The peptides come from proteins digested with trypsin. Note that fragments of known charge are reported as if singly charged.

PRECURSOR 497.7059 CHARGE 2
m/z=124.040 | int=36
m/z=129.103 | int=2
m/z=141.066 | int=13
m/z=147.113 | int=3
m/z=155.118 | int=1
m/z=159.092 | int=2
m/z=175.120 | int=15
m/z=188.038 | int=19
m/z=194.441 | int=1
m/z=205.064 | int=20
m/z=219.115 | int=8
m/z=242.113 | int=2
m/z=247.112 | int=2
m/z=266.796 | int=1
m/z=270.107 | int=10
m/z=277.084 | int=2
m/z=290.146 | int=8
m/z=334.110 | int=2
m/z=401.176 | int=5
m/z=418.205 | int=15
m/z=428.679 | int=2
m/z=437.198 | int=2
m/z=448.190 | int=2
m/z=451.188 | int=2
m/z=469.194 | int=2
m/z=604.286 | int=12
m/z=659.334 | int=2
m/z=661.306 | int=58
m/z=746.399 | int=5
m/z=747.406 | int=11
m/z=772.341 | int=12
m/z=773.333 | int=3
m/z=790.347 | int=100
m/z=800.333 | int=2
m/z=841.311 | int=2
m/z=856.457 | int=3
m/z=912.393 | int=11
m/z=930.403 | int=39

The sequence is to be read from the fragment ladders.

The neutral mass is 993.397 Da for the 2+ precursor at m/z 497.7059.

y ions read from the C-terminal end; the starting point is water plus a proton (19.018):
y1 175.120: +156.102 = R
y2 290.146: +115.026 = D
y3 418.205: +128.059 = Q
y4 604.286: +186.081 = W
y5 661.306: +57.020 = G
y6 790.347: +129.041 = E
Taking the last y ion from MH+ leaves 204.06 = a gap that may be G + M(+15.99) (this step gives no order)

b ladder, starting at 1.007 for a proton, read from the N-terminus:
b2 205.064: +204.057 = a gap that may be G + M(+15.99) (this step gives no order)
b3 334.110: +129.046 = E

These steps get as far as [204.057]EGWQDR, leaving the gaps open.

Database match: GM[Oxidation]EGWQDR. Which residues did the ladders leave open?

The gap of 204.057 is GM[Oxidation], calculated 204.057.
The whole peptide comes to 993.397 Da, against 993.397 measured.

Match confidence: 0.99
Annotated peaks:
790.347  y6
661.306  y5
205.064  b2
418.205  y3
175.120  y1
141.066  b2-CH4SO
772.341  y6-H2O
604.286  y4
270.107  b3-CH4SO
290.146  y2
401.176  y3-NH3
773.333  y6-NH3
159.092  immonium W
277.084  internal M[Oxidation]E
334.110  b3
469.194  y7²⁺
437.198  y7-CH4SO²⁺